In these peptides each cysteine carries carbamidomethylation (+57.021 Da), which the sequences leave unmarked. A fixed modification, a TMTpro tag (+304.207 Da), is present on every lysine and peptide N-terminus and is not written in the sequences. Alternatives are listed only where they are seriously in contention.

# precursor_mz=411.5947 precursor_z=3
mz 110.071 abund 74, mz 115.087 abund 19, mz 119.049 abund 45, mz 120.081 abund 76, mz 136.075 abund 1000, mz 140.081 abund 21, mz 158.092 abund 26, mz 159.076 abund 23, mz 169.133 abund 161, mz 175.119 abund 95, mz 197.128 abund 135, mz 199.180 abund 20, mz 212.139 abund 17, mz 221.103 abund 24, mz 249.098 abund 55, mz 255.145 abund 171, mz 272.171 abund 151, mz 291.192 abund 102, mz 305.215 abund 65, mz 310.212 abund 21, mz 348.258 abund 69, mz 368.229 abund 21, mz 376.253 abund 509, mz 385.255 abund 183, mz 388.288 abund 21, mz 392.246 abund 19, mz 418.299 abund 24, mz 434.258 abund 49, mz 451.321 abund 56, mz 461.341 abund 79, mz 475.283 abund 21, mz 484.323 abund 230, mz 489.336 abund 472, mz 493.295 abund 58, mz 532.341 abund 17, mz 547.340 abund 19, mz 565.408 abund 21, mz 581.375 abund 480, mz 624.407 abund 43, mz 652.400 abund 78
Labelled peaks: 175.119 y1 | 272.171 y2 | 385.255 y3 | 484.323 y4 | 581.375 y5 | 291.192 y5++ | 376.253 b1 | 489.336 b2 | 652.400 b3 | 158.092 y1-NH3 | 255.145 y2-NH3 | 368.229 y3-NH3 | 348.258 a1 | 461.341 a2 | 624.407 a3 | 169.133 int(PV-CO) | 197.128 int(PV) | 310.212 int(PVI) | 136.075 immonium Y | 305.215 cleaved tag
Candidate peptides:
- ALYPVIPR (prob. 0.99)
Mods: only the fixed ones | Calculated monoisotopic mass: 1231.7613 Da | Precursor error: +0.8 ppm | Matched intensity: 86% | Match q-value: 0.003 | Protein: Polyribonucleotide nucleotidyltransferase 1, mitochondrial (PNPT1, Q8TCS8) | Position in protein: 457-464 | Residues whose order the peaks leave open: none

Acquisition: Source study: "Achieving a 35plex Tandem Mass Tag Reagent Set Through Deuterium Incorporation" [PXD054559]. The sample was taken from Homo sapiens. Experimental condition: material: cells. Enzyme used for proteolysis: trypsin. Fragmentation by HCD.